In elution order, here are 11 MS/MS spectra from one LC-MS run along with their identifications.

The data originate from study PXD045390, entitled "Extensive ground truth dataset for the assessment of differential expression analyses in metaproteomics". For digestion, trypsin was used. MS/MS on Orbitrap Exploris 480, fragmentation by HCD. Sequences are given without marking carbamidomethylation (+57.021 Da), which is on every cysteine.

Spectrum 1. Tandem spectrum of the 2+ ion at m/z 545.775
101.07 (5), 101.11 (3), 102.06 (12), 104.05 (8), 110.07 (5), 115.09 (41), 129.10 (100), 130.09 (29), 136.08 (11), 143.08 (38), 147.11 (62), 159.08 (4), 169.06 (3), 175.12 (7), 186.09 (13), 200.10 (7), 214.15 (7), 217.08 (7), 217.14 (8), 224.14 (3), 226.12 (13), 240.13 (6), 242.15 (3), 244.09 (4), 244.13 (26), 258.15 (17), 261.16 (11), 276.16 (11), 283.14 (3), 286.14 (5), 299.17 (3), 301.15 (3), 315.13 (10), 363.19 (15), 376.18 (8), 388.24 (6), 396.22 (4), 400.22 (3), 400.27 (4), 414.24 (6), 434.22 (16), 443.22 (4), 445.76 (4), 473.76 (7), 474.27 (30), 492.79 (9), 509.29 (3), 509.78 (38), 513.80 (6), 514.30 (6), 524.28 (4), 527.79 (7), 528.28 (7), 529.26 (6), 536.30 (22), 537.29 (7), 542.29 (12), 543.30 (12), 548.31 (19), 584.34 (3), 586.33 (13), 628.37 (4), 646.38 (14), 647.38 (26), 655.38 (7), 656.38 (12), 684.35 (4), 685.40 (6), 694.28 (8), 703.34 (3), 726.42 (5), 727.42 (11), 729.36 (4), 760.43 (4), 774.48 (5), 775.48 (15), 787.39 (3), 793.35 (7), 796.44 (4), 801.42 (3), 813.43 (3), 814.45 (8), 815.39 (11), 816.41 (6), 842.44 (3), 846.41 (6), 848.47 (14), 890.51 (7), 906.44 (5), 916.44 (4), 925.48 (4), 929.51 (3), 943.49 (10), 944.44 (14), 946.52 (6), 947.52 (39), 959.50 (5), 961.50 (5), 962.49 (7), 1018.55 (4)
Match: MLDRPAMEK (confidence 95%)
Identified fragments: 101.11 = imm K; 102.06 = imm E; 104.05 = imm M; 129.10 = y1-18; 130.09 = y1-17; 147.11 = y1; 217.14 = a2; 258.15 = y2-18; 276.16 = y2; 684.35 = b6; 787.39 = a7; 815.39 = b7; 846.41 = y7; 916.44 = a8; 944.44 = b8; 959.50 = y8

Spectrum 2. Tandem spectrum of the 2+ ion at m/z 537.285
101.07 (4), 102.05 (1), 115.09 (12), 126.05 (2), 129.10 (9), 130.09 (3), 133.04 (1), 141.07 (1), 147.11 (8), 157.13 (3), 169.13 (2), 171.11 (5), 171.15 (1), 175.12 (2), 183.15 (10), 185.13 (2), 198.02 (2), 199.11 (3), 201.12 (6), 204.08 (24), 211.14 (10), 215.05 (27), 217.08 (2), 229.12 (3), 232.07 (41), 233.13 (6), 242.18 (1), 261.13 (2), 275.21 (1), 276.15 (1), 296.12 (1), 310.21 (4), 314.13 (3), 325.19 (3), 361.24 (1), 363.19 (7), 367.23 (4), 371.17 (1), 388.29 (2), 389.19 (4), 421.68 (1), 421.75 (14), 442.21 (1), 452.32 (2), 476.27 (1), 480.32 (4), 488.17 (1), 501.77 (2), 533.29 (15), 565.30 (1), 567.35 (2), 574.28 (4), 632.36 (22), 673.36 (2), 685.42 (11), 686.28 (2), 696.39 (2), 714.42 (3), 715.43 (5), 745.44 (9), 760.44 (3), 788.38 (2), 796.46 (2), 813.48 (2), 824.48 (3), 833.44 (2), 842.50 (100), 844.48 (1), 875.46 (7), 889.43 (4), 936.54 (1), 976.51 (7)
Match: ACPLVGISEK (confidence 99%)
Identified fragments: 102.05 = imm E; 129.10 = y1-18; 130.09 = y1-17; 133.04 = imm C(cam); 147.11 = y1; 171.11 = internal GI; 183.15 = internal PL-28; 201.12 = internal IS; 204.08 = a2; 211.14 = internal PL; 217.08 = internal SE; 232.07 = b2; 276.15 = y2; 310.21 = internal PLV; 363.19 = y3; 367.23 = internal PLVG; 371.17 = internal CPL; 421.75 = y8(2+); 442.21 = b4; 476.27 = y4; 480.32 = internal PLVGI; 501.77 = y9(2+); 533.29 = y5; 567.35 = internal PLVGIS; 632.36 = y6; 745.44 = y7; 824.48 = y8-18; 842.50 = y8

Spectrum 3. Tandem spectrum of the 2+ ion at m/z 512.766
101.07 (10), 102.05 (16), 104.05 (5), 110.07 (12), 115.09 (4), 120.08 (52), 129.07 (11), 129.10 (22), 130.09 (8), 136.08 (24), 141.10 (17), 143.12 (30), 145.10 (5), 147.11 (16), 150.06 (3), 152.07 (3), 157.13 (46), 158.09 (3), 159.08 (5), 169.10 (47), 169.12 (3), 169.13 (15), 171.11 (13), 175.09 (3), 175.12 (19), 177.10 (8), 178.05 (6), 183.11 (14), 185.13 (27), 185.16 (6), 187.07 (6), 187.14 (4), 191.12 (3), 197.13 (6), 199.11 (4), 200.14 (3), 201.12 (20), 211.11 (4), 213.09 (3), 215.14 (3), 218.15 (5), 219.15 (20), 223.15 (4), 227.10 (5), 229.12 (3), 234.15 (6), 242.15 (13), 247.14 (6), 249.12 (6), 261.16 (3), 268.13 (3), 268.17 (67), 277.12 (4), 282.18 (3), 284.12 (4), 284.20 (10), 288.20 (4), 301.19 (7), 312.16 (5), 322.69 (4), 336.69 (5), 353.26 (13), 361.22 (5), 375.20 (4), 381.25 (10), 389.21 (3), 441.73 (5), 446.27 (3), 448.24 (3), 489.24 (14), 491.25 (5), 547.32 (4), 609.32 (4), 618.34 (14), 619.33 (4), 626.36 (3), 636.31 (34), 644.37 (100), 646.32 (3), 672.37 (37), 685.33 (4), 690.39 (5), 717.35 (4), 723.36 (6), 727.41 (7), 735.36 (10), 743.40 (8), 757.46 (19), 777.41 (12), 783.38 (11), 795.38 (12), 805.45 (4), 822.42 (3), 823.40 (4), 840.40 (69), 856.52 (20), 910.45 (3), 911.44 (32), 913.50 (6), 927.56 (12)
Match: LAGFFNAER (confidence 99%)
Identified fragments: 102.05 = imm E; 120.08 = imm F; 157.13 = a2; 158.09 = y1-17; 175.12 = y1; 185.13 = b2; 242.15 = b3; 375.20 = y3; 489.24 = y4; 636.31 = y5; 783.38 = y6; 840.40 = y7; 911.44 = y8

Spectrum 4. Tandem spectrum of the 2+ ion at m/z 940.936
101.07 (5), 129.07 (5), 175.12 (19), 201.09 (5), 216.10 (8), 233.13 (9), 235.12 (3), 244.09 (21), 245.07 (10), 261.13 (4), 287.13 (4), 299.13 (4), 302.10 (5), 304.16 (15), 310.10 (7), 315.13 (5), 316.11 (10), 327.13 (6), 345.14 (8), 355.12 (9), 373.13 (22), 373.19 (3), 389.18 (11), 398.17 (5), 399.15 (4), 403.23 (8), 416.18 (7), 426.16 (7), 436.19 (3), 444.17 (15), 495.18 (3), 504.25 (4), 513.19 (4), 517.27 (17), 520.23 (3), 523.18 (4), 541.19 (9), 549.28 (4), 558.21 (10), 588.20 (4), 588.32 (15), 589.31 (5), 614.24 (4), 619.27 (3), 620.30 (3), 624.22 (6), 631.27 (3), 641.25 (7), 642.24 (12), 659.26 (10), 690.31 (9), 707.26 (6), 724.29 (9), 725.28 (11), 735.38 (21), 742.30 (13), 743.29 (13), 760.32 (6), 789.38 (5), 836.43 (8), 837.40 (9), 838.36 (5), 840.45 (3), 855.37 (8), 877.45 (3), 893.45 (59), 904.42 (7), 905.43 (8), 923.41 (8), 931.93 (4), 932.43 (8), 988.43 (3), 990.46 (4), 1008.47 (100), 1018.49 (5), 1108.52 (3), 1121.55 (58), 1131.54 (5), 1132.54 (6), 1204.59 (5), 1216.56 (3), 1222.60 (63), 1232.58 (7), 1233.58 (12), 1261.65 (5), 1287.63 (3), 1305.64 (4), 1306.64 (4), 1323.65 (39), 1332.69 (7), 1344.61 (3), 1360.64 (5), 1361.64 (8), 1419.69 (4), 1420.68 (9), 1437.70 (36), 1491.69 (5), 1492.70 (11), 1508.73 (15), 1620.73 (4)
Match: AGDEANTTIDGTFANVER (confidence 99%)
Identified fragments: 101.07 = a2; 129.07 = b2; 175.12 = y1; 201.09 = internal EA; 216.10 = a3; 244.09 = b3; 245.07 = internal DE; 287.13 = y2-17; 302.10 = internal GDE; 304.16 = y2; 315.13 = internal EAN; 316.11 = internal DEA; 345.14 = a4; 355.12 = b4-18; 373.13 = b4; 403.23 = y3; 416.18 = a5; 426.16 = b5-18; 444.17 = b5; 517.27 = y4; 541.19 = b6-17; 558.21 = b6; 588.32 = y5; 631.27 = a7; 641.25 = b7-18; 642.24 = b7-17; 659.26 = b7; 735.38 = y6; 742.30 = b8-18; 743.29 = b8-17; 836.43 = y7; 855.37 = b9-18; 893.45 = y8; 905.43 = y17(2+); 931.93 = parent-18(2+); 932.43 = parent-17(2+); 988.43 = b10; 990.46 = y9-18; 1008.47 = y9; 1121.55 = y10; 1204.59 = y11-18; 1222.60 = y11; 1305.64 = y12-18; 1306.64 = y12-17; 1323.65 = y12; 1419.69 = y13-18; 1420.68 = y13-17; 1437.70 = y13; 1491.69 = y14-17; 1508.73 = y14; 1620.73 = y15-17

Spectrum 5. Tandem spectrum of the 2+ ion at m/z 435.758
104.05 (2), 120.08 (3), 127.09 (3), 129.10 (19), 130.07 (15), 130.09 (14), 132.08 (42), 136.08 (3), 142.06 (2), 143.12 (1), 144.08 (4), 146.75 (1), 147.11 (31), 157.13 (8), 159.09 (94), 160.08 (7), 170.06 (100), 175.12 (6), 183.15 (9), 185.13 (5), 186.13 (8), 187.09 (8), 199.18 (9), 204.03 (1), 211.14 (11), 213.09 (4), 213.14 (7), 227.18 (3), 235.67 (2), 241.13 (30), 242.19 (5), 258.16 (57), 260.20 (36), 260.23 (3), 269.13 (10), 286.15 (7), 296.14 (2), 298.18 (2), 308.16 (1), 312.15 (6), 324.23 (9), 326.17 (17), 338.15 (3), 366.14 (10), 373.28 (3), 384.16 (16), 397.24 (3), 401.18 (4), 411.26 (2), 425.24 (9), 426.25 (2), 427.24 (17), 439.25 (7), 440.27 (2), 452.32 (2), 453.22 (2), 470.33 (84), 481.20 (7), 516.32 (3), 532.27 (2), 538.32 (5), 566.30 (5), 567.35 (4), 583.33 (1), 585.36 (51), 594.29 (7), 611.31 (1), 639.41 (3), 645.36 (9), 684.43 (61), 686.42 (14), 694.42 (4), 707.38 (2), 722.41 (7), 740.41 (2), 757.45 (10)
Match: WVDPILK (confidence 99%)
Identified fragments: 129.10 = y1-18; 130.09 = y1-17; 147.11 = y1; 159.09 = imm W; 183.15 = internal PI-28; 199.18 = internal IL-28; 211.14 = internal PI; 213.09 = internal DP; 227.18 = internal IL; 235.67 = y4(2+); 242.19 = y2-18; 258.16 = a2; 260.20 = y2; 286.15 = b2; 312.15 = internal VDP; 324.23 = internal PIL; 326.17 = internal DPI; 373.28 = y3; 401.18 = b3; 425.24 = internal VDPI; 427.24 = parent-17(2+); 439.25 = internal DPIL; 470.33 = y4; 567.35 = y5-18; 585.36 = y5; 684.43 = y6

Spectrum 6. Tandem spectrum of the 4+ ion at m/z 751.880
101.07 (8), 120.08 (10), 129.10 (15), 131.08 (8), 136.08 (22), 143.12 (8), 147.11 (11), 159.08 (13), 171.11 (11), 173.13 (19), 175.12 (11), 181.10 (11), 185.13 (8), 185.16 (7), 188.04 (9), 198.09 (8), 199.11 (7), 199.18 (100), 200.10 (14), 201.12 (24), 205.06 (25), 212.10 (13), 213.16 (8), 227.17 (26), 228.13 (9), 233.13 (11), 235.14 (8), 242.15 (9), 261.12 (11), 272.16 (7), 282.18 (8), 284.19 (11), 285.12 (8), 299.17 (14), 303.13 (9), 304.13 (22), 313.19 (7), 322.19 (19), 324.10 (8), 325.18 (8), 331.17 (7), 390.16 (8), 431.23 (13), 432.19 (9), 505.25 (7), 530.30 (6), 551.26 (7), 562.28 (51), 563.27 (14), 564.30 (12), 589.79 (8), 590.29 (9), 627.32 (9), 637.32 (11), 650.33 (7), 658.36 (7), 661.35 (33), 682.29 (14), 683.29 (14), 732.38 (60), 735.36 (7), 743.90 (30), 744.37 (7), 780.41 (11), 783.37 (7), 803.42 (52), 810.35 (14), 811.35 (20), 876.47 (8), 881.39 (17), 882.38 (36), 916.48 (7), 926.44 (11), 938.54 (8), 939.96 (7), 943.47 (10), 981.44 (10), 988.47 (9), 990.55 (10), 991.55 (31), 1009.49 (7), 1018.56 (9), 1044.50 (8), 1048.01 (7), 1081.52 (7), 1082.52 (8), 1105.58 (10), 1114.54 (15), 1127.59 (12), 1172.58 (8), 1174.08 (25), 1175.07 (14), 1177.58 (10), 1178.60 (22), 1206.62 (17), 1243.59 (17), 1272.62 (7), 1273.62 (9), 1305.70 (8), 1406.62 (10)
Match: LIGM(ox)VQPALGEHEDKGGEPNLAAVGCLGR (confidence 90%)
Identified fragments: 101.07 = imm Q; 175.12 = y1; 199.18 = a2; 227.17 = b2; 228.13 = internal AVG; 242.15 = internal ALG; 282.18 = internal PAL; 284.19 = b3; 299.17 = internal NLA; 304.13 = internal GM(ox)V; 325.18 = internal VQP; 331.17 = y6(2+); 431.23 = b4; 432.19 = internal GM(ox)VQ; 505.25 = y4; 530.30 = b5; 562.28 = y5; 564.30 = y11(2+); 658.36 = b6; 661.35 = y6; 732.38 = y7; 803.42 = y8; 1081.52 = y21-17(2+); 1127.59 = y11; 1172.58 = b23(2+); 1174.08 = y23(2+)
Probably mixed in: ASGSVVVAHYAGATVAQMNDFR [z=3] - 159.08 = b2; 303.13 = b4; 322.19 = y2; 682.29 = y5; 810.35 = y6; 881.39 = y7

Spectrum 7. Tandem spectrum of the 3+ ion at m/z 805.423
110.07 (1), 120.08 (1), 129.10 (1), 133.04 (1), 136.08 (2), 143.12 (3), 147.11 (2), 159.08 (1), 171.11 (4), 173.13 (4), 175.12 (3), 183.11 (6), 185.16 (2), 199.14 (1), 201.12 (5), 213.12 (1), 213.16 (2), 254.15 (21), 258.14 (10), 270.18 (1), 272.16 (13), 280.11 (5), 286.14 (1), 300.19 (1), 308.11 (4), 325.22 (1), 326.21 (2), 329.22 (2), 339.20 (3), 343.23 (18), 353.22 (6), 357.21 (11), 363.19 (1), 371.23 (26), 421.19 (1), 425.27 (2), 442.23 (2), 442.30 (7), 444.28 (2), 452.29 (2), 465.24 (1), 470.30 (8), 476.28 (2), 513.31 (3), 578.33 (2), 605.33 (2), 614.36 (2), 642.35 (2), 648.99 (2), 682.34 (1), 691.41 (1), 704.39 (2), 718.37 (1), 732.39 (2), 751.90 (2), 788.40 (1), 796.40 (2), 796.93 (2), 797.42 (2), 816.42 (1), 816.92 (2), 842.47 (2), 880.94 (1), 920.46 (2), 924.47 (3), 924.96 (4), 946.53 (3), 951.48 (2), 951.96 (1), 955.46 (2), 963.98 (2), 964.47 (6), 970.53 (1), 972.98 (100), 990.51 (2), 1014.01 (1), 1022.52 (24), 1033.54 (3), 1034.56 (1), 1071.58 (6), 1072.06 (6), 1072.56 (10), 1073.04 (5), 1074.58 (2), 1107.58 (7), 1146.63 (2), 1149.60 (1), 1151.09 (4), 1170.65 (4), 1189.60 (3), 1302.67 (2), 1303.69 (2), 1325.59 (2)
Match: LSAVVPSEENRLENTAVETLSR (confidence 99%)
Identified fragments: 143.12 = internal AV-28; 159.08 = internal SA; 171.11 = internal AV; 173.13 = a2; 175.12 = y1; 183.11 = b2-18; 199.14 = internal VV; 201.12 = b2; 254.15 = b3-18; 258.14 = internal SAV; 270.18 = internal AVV; 272.16 = b3; 343.23 = a4; 353.22 = b4-18; 357.21 = internal SAVV; 371.23 = b4; 442.30 = a5; 452.29 = b5-18; 470.30 = b5; 476.28 = y4; 605.33 = y5; 704.39 = y6; 751.90 = y13(2+); 816.42 = y14(2+); 816.92 = y14(2+)+i; 880.94 = y15(2+); 924.47 = y16(2+); 924.96 = y16(2+)+i; 963.98 = y17-18(2+); 964.47 = y17-17(2+); 972.98 = y17(2+); 990.51 = y9; 1014.01 = y18-17(2+); 1022.52 = y18(2+); 1072.06 = y19(2+); 1072.56 = y19(2+)+i; 1107.58 = y20(2+); 1151.09 = y21(2+)
Probably mixed in: CFLDGATLSQEQIK [z=2] - 147.11 = y1; 308.11 = b2; 421.19 = b3; 732.39 = y6; 1074.58 = y10; 1189.60 = y11

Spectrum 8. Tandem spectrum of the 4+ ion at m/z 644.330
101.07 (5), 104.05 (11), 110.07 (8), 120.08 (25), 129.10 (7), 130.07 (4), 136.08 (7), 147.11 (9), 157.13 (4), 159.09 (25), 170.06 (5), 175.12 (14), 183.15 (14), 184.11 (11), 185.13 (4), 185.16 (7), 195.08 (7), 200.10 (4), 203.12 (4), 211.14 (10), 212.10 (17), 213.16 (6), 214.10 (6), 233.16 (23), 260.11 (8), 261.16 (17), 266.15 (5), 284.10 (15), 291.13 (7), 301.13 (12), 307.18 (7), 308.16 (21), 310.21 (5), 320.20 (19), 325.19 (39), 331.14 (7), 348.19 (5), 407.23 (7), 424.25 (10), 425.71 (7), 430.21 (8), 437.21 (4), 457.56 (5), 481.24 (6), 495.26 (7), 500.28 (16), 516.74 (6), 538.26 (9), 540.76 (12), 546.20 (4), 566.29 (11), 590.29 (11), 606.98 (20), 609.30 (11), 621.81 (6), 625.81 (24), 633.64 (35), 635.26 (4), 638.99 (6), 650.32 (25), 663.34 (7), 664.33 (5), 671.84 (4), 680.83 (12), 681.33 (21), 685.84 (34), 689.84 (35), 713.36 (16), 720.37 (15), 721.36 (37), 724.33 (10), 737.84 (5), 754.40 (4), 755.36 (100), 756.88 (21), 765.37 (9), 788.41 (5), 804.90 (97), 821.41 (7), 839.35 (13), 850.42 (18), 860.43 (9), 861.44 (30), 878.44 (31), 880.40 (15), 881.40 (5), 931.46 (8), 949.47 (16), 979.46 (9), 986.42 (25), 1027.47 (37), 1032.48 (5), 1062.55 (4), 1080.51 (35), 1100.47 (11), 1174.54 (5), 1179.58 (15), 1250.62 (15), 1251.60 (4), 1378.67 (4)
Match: HAIEHLDESPIGAAALAGTGYPIDR (confidence 99%)
Identified fragments: 110.07 = imm H; 136.08 = imm Y; 175.12 = y1; 200.10 = internal GAA; 457.56 = b13(3+); 481.24 = b14(3+); 500.28 = y4; 516.74 = b9(2+); 566.29 = b17(3+); 621.81 = b11(2+); 650.32 = b12(2+); 663.34 = y5; 685.84 = b13(2+); 720.37 = y6; 721.36 = b14(2+); 756.88 = b15(2+); 821.41 = y7; 860.43 = y8-18; 878.44 = y8; 931.46 = y9-18; 949.47 = y9; 1032.48 = b9; 1062.55 = y10
Probably mixed in: NPIVMQAVTEHFAGSGFK [z=3] - 147.11 = y1; 212.10 = b2; 325.19 = b3; 424.25 = b4; 495.26 = y5; 713.36 = y7; 850.42 = y8; 979.46 = y9; 1080.51 = y10; 1179.58 = y11; 1250.62 = y12; 1378.67 = y13

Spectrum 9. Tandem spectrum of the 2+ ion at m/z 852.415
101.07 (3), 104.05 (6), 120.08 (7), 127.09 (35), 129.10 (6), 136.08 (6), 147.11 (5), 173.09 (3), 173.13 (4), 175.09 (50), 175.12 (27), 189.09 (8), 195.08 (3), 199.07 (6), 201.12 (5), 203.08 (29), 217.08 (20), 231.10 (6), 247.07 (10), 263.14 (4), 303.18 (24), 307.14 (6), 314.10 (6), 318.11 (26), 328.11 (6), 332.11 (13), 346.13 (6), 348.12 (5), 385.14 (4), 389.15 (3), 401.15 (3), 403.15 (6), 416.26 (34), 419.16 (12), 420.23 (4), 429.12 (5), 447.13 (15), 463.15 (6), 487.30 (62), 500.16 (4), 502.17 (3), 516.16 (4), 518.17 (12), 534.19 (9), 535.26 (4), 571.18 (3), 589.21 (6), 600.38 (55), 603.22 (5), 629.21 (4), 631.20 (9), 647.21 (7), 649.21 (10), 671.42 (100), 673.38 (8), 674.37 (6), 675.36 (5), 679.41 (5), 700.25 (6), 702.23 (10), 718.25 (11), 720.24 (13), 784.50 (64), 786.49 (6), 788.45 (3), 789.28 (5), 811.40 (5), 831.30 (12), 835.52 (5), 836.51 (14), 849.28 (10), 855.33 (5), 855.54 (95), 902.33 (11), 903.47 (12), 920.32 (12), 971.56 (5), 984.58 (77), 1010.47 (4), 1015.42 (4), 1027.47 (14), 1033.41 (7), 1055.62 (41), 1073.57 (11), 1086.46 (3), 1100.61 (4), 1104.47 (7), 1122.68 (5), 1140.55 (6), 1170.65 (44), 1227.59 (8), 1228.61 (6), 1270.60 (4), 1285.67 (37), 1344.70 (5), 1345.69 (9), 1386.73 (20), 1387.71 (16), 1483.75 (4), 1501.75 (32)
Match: AMDTDDAEALALALQR (confidence 99%)
Identified fragments: 101.07 = imm Q; 104.05 = imm M; 175.09 = a2; 175.12 = y1; 189.09 = internal DT-28; 199.07 = internal DT-18; 203.08 = b2; 217.08 = internal DT; 247.07 = internal MD; 303.18 = y2; 314.10 = internal DTD-18; 318.11 = b3; 332.11 = internal DTD; 348.12 = internal MDT; 401.15 = b4-18; 403.15 = internal TDDA; 416.26 = y3; 419.16 = b4; 447.13 = internal DTDD; 463.15 = internal MDTD; 487.30 = y4; 534.19 = b5; 600.38 = y5; 631.20 = b6-18; 649.21 = b6; 671.42 = y6; 702.23 = b7-18; 720.24 = b7; 784.50 = y7; 855.54 = y8; 920.32 = b9; 984.58 = y9; 1033.41 = b10; 1055.62 = y10; 1170.65 = y11; 1285.67 = y12; 1386.73 = y13; 1483.75 = y14-18; 1501.75 = y14

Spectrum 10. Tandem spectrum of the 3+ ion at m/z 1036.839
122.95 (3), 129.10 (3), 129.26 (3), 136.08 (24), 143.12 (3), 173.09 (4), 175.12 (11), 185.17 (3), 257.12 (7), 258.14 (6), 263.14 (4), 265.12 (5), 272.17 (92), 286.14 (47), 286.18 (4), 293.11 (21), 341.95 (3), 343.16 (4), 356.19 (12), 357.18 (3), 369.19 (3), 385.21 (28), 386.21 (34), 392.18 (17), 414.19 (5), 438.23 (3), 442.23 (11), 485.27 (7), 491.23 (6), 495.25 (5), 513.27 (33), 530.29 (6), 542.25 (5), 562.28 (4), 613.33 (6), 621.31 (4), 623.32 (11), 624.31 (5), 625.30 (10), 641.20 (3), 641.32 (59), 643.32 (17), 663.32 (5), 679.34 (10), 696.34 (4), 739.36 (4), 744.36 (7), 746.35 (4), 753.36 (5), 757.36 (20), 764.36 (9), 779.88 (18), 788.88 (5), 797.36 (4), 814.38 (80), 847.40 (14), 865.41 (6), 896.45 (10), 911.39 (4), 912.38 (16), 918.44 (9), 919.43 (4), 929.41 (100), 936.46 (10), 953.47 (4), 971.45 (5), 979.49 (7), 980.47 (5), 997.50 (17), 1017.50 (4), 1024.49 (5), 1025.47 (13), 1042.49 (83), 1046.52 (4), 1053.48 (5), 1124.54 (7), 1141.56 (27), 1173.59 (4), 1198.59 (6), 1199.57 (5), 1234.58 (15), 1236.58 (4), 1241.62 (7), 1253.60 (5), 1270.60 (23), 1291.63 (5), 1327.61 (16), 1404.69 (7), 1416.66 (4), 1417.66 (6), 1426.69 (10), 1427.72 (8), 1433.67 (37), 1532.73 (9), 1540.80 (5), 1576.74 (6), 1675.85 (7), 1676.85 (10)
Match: DGLVGAQPGTTPFYTAVYEVLDGNEQNPR (confidence 99%)
Identified fragments: 136.08 = imm Y; 173.09 = internal TA; 175.12 = y1; 257.12 = internal GAQ; 258.14 = a3; 263.14 = internal VY; 265.12 = internal YT; 272.17 = y2; 286.14 = b3; 293.11 = internal YE; 356.19 = internal VGAQ; 357.18 = internal PGTT; 369.19 = y3-17; 385.21 = b4; 386.21 = y3; 392.18 = internal VYE; 442.23 = b5; 485.27 = a6; 495.25 = b6-18; 513.27 = b6; 562.28 = y10-18(2+); 613.33 = a7; 623.32 = b7-18; 625.30 = y5-18; 641.32 = b7; 643.32 = y5; 679.34 = internal PFYTAV; 757.36 = y6; 797.36 = y7-17; 814.38 = y7; 896.45 = b10; 911.39 = y8-18; 912.38 = y8-17; 929.41 = y8; 979.49 = b11-18; 980.47 = b11-17; 997.50 = b11; 1024.49 = y9-18; 1025.47 = y9-17; 1042.49 = y9; 1124.54 = y10-17; 1141.56 = y10; 1234.58 = y22(2+); 1241.62 = b13; 1270.60 = y11; 1404.69 = b14; 1433.67 = y12; 1532.73 = y13; 1675.85 = b17; 1676.85 = b17+i

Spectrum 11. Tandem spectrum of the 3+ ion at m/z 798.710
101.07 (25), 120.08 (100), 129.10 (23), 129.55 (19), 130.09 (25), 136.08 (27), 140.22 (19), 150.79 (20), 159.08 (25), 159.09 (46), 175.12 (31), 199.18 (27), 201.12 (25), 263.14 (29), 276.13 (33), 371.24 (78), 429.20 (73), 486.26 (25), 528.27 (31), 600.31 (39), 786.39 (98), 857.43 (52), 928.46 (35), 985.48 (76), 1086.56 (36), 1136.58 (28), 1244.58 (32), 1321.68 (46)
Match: ADIEVFQNMTGTTGAAWNDPVR isolated at M+1 (confidence 90%)
Identified fragments: 101.07 = imm Q; 120.08 = imm F; 159.08 = a2; 159.09 = imm W; 175.12 = y1; 276.13 = internal FQ; 371.24 = y3; 429.20 = b4; 486.26 = y4; 528.27 = b5; 600.31 = y5; 786.39 = y6; 857.43 = y7; 928.46 = y8; 985.48 = y9